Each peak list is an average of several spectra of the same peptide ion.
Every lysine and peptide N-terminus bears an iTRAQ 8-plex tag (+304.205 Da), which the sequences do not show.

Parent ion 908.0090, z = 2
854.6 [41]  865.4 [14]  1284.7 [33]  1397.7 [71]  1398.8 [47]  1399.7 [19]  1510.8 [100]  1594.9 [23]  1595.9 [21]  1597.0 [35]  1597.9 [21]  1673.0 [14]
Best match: ILDWENTSTK
Confidence in the match: good
Modified residues: only the fixed ones
Theoretical neutral mass: 1814.0035 Da
Explained intensity: 44%
Bonds covered: 3 of 9
From protein: Aconitate hydratase 2, mitochondrial (ACO2, Q94A28)
Position in protein: 164-173
Protein's organism: Arabidopsis thaliana
Fragment matches:
1397.7: y9
1398.8: y9+i
854.6: y5
1284.7: y8

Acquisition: The sample material stems from Arabidopsis thaliana. The method of fragmentation was CID. The fragment scans are low resolution (about ±0.5 m/z).